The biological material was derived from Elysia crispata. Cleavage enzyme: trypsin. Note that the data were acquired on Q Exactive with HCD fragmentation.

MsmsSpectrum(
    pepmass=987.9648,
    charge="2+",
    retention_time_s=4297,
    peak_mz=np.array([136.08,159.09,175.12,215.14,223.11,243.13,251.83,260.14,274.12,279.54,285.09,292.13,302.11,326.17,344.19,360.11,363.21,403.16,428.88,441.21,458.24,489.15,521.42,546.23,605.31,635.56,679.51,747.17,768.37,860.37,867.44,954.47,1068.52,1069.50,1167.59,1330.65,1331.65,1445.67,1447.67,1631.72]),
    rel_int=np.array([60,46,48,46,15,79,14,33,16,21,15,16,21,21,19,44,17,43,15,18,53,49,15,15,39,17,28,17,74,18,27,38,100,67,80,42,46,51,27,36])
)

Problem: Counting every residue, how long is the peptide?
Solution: Length: 16 residues.

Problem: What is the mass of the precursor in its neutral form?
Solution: 1973.915 Da, found by subtracting 1.00728 from the m/z and multiplying the difference by 2.

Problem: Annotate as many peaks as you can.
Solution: 175.12 -> y1 | 458.24 -> y4 | 605.31 -> y5 | 768.37 -> y6 | 867.44 -> y7 | 954.47 -> y8 | 1068.52 -> y9 | 1167.59 -> y10 | 1330.65 -> y11 | 1445.67 -> y12 | 243.13 -> b2 | 344.19 -> b3 | 441.21 -> y4-NH3 | 326.17 -> b3-H2O | 215.14 -> a2 | 274.12 -> WD-CO internal | 302.11 -> WD internal | 403.16 -> TWD internal | 136.08 -> Imm-Y | 159.09 -> Imm-W | 1331.65 -> y11 isotope

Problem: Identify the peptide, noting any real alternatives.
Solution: IETWDYVNSVYFGPER, confident

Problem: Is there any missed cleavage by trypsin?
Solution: No.

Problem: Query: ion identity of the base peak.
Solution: m/z 1068.52 = y9; the last 9 residues (NSVYFGPER), charge 1+.

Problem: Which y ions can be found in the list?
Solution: y1, y4, y5, y6, y7, y8, y9, y10, y11 and y12.